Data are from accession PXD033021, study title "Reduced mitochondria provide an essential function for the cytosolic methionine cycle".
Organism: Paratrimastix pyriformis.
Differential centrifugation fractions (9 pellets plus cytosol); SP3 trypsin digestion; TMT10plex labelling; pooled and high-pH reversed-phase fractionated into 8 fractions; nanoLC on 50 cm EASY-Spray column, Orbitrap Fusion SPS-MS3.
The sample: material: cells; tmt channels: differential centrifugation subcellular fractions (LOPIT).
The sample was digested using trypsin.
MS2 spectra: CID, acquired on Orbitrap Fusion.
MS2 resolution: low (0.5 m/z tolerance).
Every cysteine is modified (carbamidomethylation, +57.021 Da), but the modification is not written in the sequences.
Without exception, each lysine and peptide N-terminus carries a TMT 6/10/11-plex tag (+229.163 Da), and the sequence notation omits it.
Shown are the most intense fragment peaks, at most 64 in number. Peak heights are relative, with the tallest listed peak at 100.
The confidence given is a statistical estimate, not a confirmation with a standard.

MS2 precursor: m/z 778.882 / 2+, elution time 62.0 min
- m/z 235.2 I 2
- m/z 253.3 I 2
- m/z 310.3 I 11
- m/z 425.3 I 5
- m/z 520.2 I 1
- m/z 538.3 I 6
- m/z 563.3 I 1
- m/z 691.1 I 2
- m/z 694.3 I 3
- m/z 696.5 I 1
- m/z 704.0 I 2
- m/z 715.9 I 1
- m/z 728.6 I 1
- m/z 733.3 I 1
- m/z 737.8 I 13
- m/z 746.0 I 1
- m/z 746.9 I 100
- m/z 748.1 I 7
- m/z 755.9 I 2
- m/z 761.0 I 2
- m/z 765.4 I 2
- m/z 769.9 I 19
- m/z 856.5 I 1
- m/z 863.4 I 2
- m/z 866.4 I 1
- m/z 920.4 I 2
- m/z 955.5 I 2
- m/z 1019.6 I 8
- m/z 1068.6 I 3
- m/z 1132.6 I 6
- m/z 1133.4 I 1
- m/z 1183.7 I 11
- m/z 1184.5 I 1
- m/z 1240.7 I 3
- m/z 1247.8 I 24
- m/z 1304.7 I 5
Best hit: GM[Oxidation]EQTAGVIDGPH
Confidence: 99%
Modified residues: oxidation on M2; Elemental formula: C62[13C]4H106N17[15N]O23S; Monoisotopic mass: 1555.7503 Da; Explained intensity: 36%; Cleavages seen: 6 of 12; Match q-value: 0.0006; Neutral mass: 1555.749 Da; Cleavage: one end was not made by the enzyme
Fragment assignments: y2 at 253.3; y3 at 310.3; y4 at 425.3; y5 at 538.3; y7 at 694.3; precursor-H2O²⁺ at 769.9; b7 at 920.4; b8 at 1019.6; b9 at 1132.6; b10 at 1247.8; b11 at 1304.7